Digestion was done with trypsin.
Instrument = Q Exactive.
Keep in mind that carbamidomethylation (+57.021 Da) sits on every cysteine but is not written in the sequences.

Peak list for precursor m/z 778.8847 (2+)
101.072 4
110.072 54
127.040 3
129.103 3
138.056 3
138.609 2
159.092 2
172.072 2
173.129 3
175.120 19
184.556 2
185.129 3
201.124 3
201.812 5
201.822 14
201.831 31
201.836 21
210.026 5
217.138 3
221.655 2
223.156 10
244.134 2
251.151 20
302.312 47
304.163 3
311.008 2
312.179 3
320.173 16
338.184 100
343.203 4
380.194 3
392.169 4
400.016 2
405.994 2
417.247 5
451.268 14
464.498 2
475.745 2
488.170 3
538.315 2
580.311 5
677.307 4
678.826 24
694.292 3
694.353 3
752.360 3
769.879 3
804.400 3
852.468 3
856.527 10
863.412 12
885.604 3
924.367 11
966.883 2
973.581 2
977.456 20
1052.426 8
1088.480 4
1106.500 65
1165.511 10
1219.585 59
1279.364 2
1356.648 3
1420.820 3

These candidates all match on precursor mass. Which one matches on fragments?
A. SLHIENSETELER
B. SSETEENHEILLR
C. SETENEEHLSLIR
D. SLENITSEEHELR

A, that is, SLHIENSETELER. b and y ion matches: 14 for A, 1 for B, 1 for C and 5 for D.

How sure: 99%
Peak labels: 338.184 is b3 | 1106.500 is y9 | 1219.585 is y10 | 110.072 is immonium H | 678.826 is y11^2+ | 977.456 is y8 | 251.151 is int LH | 175.120 is y1 | 320.173 is b3-H2O | 451.268 is b4 | 863.412 is y7 | 223.156 is int LH-CO | 580.311 is b5 | 417.247 is y3 | 1088.480 is y9-H2O | 1356.648 is y11 | 173.129 is a2 | 304.163 is y2 | 380.194 is int HIE | 769.879 is prec-H2O^2+ | 201.124 is b2 | 694.353 is b6